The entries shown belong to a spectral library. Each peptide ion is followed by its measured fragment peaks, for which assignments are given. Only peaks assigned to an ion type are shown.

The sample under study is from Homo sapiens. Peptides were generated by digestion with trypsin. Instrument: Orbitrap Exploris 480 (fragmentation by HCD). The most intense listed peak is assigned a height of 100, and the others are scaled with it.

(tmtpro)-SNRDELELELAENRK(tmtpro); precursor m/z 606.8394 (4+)
305.215  100 intact tag
451.320  94 y1
695.861  62 b9^2
574.796  35 b7^2
361.236  32 y3^2
889.434  27 b5-NH3
752.401  25 b10^2
631.339  23 b8^2
760.395  19 b4-NH3
389.213  17 b4^2
392.247  17 b1
453.734  15 b5^2
112.087  13 imm(R-NH3)
517.818  13 y6^2
Est. probability: 99%

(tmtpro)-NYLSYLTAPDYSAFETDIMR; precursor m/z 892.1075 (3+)
136.076  100 imm(Y)
764.427  48 b4-H2O
782.437  45 b4
582.319  41 b2
945.499  25 b5
213.088  25 PD internal
695.405  24 b3
1444.644  23 y12
419.243  20 y3
175.119  19 y1
927.491  14 b5-H2O
1233.562  12 y10+i
185.092  12 PD-CO internal
764.369  12 y6
1232.559  12 y10
911.427  12 y7
120.081  11 imm(F)
223.108  10 SY-CO internal
635.319  9 y5
917.506  8 a5
554.324  8 a2
983.466  7 y8+i
419.262  7 b1
251.103  7 SY internal
667.409  7 a3
305.214  6 intact tag
982.464  6 y8
Est. probability: 99%

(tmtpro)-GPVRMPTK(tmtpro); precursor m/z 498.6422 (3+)
362.236  100 b1
649.420  76 y3
697.431  64 b4-NH3
357.733  52 b4^2
451.320  48 y1
305.215  44 intact tag
552.368  41 y2
112.087  29 imm(R-NH3)
780.460  26 y4
558.359  24 b3
530.363  20 a3
828.473  17 b5-NH3
Est. probability: 99%

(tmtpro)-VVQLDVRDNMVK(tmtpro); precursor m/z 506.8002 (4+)
451.320  100 y1
404.283  92 b1
503.351  45 b2
672.384  30 b9^2
305.215  27 intact tag
376.288  24 a1
550.388  19 y2
631.410  18 b3
859.521  17 b5
583.338  15 y7^2
485.247  13 VRDN internal
615.361  9 b8^2
640.851  9 y8^2
697.394  6 y9^2
371.203  5 DVR internal
475.357  4 a2
737.905  4 b10^2
228.135  3 VQ internal
663.871  3 b9-NH3^2
842.493  3 b5-NH3
Est. probability: 99%

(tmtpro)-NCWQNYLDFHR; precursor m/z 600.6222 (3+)
159.092  100 imm(W)
110.071  92 imm(H)
120.081  90 imm(F)
522.267  78 b2
136.076  77 imm(Y)
175.119  72 y1
305.215  70 intact tag
459.247  52 y3
419.257  45 b1
687.357  27 y5
494.271  24 a2
574.273  24 y4
680.350  21 a3
836.405  16 b4
708.347  16 b3
964.464  16 y7
295.152  16 y2-NH3
850.419  12 y6
158.092  12 y1-NH3
312.178  12 y2
285.135  12 FH internal
112.087  10 imm(R-NH3)
Est. probability: 99%